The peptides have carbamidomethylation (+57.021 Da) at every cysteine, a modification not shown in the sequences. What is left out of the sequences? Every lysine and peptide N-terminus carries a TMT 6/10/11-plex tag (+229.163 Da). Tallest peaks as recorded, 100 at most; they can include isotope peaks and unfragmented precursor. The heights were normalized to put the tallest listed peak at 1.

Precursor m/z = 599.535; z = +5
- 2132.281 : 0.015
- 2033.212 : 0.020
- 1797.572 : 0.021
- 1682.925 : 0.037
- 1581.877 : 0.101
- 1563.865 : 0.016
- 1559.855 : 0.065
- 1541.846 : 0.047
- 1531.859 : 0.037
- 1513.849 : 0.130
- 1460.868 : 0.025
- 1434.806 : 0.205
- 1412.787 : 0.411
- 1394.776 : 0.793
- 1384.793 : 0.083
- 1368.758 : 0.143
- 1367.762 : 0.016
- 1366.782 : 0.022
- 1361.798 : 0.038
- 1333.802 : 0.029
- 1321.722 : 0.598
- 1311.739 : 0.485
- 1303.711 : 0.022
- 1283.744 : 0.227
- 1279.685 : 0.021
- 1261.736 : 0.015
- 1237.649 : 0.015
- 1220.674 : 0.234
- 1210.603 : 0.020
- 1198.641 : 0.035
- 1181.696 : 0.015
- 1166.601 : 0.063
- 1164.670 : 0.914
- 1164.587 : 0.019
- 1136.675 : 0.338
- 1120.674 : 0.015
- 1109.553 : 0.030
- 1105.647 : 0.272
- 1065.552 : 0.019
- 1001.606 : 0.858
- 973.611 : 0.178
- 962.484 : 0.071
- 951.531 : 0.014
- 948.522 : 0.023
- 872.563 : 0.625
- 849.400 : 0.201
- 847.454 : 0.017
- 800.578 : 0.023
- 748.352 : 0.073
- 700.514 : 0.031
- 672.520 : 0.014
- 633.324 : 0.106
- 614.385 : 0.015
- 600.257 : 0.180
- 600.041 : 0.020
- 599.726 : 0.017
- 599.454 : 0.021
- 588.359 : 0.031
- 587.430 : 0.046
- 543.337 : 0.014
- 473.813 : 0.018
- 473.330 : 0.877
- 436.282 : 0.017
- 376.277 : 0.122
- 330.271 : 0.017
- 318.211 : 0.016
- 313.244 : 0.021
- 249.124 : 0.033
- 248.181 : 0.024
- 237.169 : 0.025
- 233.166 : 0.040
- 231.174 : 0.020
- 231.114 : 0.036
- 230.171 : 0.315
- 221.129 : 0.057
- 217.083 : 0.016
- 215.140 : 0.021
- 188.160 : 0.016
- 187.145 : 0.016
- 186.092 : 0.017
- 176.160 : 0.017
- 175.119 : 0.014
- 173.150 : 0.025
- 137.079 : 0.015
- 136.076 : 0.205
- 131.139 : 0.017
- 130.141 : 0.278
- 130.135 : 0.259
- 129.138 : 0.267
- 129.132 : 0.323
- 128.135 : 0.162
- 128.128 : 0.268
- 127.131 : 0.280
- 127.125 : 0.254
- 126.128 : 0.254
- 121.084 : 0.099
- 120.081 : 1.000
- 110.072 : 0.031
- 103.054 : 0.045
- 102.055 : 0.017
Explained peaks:
102.055,imm. E
120.081,imm. F
121.084,imm. F isotope
126.128,reporter ion
127.125,reporter ion
127.131,reporter ion
128.128,reporter ion
128.135,reporter ion
129.132,reporter ion
129.138,reporter ion
130.135,reporter ion
130.141,reporter ion
131.139,reporter ion
136.076,imm. Y
137.079,imm. Y isotope
187.145,internal-IT-28
215.140,internal-IT
217.083,internal-TD
221.129,internal-FT-28
230.171,intact tag
231.114,internal-FT-18
231.174,intact tag isotope
237.169,y2^2
249.124,internal-FT
376.277,y1
473.330,y2
587.430,b1
588.359,y3
633.324,internal-DCK
672.520,a2
700.514,b2
748.352,internal-DCKD
872.563,b4
973.611,a5
1001.606,b5
1105.647,y5
1136.675,a6
1164.670,b6
1220.674,y6
1283.744,a7
1303.711,y7-18
1311.739,b7
1321.722,y7
1384.793,a8
1394.776,b8-18
1412.787,b8
1434.806,y8
1531.859,a9
1541.846,b9-18
1559.855,b9
1563.865,y9-18
1581.877,y9
1682.925,y10
Best candidate: KIGDEYFTFITDCKDPK
Confidence in the match: 99%
Formula: C126[13C]16H221N25[15N]4O38S
Calculated monoisotopic mass: 2992.6391 Da
Bonds covered: 14 of 16
Protein match: T-complex protein 1 subunit gamma (CCT3, P49368)
Order taken from the database: G3-D4, C13-K14

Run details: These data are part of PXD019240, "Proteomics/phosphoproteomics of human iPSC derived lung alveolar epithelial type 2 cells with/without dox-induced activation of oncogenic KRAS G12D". Source organism: Homo sapiens. Experimental condition: strain: iPSC line with NKX2-1 GFP and SFTPC tdTomato reporters; material: iPSC-derived alveolar epithelial type 2 cells; genotype: doxycycline-inducible KRAS G12D in AAVS1; extract: whole proteome; tmt mix: doxycycline vs vehicle. Enzyme used for proteolysis: trypsin. Which instrument? Q Exactive HF-X. The peak lists were processed by MaxQuant, which moves fragments of known charge to their 1+ m/z.